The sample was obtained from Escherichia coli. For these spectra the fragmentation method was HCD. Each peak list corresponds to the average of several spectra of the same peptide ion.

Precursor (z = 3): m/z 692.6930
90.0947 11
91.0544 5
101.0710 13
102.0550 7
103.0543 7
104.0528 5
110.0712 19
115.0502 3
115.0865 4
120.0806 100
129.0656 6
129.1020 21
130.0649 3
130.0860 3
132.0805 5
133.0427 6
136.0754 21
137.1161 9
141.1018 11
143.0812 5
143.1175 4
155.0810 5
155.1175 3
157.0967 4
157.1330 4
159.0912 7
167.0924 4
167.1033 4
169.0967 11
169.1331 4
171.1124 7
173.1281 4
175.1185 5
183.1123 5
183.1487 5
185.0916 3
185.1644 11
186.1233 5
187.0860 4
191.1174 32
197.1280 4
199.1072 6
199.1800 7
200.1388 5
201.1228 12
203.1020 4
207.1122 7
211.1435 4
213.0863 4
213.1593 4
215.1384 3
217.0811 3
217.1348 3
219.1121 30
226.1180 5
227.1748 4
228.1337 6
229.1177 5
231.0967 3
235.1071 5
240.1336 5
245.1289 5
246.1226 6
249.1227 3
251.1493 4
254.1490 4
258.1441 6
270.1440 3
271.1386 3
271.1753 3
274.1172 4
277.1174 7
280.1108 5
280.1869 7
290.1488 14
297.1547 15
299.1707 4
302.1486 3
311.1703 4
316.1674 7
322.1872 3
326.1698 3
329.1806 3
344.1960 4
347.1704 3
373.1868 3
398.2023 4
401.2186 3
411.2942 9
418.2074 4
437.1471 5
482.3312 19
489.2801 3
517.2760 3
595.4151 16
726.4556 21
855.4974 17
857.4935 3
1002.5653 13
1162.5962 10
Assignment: AFAAGVTPAQC(+57.02)FEMLALIR(+10.01) (0.99)
Mods: carbamidomethylation on C11 and a heavy SILAC label on R19
Elemental formula: C87[13C]6H148N20[15N]4O25S2
Protein match: Tryptophan synthase alpha chain (trpA, P0A877)
Protein positions: 71-89
Protein's organism: Escherichia coli
Annotation: [(411.2942, "y3"), (482.3312, "y4"), (595.4151, "y5"), (726.4556, "y6"), (855.4974, "y7"), (1002.5653, "y8"), (1162.5962, "y9"), (219.1121, "b2"), (290.1488, "b3"), (418.2074, "b5"), (517.2760, "b6"), (191.1174, "a2"), (489.2801, "a6"), (228.1337, "AGV internal"), (240.1336, "GVT-H2O internal"), (258.1441, "GVT internal"), (270.1440, "TPA internal"), (297.1547, "PAQ internal"), (299.1707, "AAGV internal"), (316.1674, "MLA internal"), (329.1806, "AGVT internal"), (347.1704, "FAAG internal"), (398.2023, "TPAQ internal"), (437.1471, "C(+57.02)FE internal"), (101.0710, "imm Q"), (102.0550, "imm E"), (104.0528, "imm M"), (120.0806, "imm F"), (133.0427, "imm C(cam)")]